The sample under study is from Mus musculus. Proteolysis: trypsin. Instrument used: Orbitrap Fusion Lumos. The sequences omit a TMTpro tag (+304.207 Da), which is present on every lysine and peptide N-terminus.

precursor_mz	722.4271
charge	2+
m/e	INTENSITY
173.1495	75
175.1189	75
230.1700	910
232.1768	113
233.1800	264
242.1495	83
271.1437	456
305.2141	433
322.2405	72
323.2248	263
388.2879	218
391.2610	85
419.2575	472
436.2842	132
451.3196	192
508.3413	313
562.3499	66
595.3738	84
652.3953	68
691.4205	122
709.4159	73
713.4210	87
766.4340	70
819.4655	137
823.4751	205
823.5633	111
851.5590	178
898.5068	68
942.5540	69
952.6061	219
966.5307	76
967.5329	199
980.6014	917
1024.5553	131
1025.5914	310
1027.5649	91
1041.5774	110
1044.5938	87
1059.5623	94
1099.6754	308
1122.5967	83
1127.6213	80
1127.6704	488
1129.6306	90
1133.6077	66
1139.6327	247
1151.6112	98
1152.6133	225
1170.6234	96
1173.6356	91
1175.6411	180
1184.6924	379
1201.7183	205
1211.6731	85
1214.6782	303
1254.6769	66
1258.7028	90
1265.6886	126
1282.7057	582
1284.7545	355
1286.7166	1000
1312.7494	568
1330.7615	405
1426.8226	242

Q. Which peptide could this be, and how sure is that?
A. NKEFGQL
Confidence: high, 90%

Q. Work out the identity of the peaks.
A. 242.15 -> y2-H2O | 305.21 -> whole tag | 391.26 -> a1 | 419.26 -> b1 | 709.42 -> internal KEF | 713.42 -> prec-H2O 2+ | 823.56 -> a2 | 851.56 -> b2 | 952.61 -> a3 | 980.60 -> b3 | 1025.59 -> y6 | 1099.68 -> a4 | 1127.67 -> b4 | 1184.69 -> b5 | 1284.75 -> a6 | 1312.75 -> b6

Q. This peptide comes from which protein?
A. Acyl-coenzyme A synthetase ACSM1, mitochondrial (Acsm1, Q91VA0), residues 567 to 573.

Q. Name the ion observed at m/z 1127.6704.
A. Ion b4 is the peak at m/z 1127.6704: the first 4 residues (NKEF), charge 1+.

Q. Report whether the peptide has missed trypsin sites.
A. Cleavage was missed after K2, for a total of 1.

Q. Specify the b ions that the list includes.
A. b1, b2, b3, b4, b5 and b6.